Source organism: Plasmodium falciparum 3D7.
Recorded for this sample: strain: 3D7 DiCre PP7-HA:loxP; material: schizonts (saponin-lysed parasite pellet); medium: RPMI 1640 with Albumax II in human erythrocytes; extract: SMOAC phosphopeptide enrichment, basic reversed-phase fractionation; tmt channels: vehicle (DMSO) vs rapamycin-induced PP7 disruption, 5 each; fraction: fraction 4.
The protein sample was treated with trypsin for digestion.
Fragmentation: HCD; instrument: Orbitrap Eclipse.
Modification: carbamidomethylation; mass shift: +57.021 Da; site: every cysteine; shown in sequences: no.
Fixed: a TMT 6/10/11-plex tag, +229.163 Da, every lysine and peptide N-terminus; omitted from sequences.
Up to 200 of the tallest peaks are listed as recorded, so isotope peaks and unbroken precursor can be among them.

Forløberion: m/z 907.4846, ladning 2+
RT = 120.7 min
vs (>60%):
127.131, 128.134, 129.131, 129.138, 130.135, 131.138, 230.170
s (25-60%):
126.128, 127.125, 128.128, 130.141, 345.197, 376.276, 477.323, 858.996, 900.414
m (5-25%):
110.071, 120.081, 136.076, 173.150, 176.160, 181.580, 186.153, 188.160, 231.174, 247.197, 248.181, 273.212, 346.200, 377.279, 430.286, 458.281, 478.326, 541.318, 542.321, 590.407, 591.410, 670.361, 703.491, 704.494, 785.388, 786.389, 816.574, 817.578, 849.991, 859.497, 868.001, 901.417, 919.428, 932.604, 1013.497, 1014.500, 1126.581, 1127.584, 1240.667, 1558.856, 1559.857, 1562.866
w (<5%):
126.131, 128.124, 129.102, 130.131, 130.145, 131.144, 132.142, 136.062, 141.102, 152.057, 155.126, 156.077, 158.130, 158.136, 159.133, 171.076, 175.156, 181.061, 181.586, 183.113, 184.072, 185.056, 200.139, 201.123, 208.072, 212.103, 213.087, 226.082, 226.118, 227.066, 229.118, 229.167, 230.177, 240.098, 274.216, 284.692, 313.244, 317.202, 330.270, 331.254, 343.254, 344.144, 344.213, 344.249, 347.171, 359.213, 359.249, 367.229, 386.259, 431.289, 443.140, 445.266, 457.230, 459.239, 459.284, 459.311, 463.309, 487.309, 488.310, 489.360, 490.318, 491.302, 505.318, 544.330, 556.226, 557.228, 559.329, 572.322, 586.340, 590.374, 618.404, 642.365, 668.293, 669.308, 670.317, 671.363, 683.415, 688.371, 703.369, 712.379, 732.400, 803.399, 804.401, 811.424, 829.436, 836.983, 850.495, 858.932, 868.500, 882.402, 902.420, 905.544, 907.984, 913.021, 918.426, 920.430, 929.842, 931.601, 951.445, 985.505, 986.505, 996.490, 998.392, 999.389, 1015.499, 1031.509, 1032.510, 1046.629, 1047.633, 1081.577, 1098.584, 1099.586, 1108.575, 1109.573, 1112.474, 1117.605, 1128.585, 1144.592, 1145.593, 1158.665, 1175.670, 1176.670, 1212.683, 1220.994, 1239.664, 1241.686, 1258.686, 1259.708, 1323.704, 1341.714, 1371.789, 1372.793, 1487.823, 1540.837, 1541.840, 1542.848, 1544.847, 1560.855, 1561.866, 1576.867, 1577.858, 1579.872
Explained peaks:
ion	m/z
y1 +K	376.28
y2 +T	477.32
y3 +I	590.41
y4 +L	703.49
y5 +L	816.57
y6 +D	931.60
y7 +D	1046.63
y8 +E	1175.67
b1 +D	345.20
b2 +L	458.28
b6	998.39
y1-NH3	359.25
y2-H2O	459.31
y10-H3PO4	1371.79
b3-H3PO4	541.32
b4-H3PO4	670.36
b5-H3PO4	785.39
b6-H3PO4	900.41
b7-H3PO4	1013.50
b8-H3PO4	1126.58
b9-H3PO4	1239.66
a1	317.20
a2	430.29
int. DDL	344.14
int. DDLL	457.23
tag ion	230.17
reporter ion	126.13
reporter ion	126.13
reporter ion	127.13
reporter ion	127.13
reporter ion	128.12
reporter ion	128.13
reporter ion	128.13
reporter ion	129.13
reporter ion	129.14
reporter ion	130.13
reporter ion	130.14
reporter ion	130.14
reporter ion	130.15
reporter ion	131.14
reporter ion	131.14
reporter ion isotope	132.14
tag ion isotope	231.17
b1 isotope	346.20
y1 isotope	377.28
a2 isotope	431.29
b2 isotope	459.28
y2 isotope	478.33
b3-H3PO4 isotope	542.32
y3 isotope	591.41
b4-H3PO4 isotope	671.36
y4 isotope	704.49
b5-H3PO4 isotope	786.39
y5 isotope	817.58
b6-H3PO4 isotope	901.42
b6-H3PO4 2nd isotope	902.42
First choice: DLT[+79.9663]EDDLLITK (very strong)
Mods: phosphorylation on T3
Monoisotopic mass: 1812.9528 Da
Intensity explained: 68%
Species: Plasmodium falciparum
Neutral mass: 1812.955 Da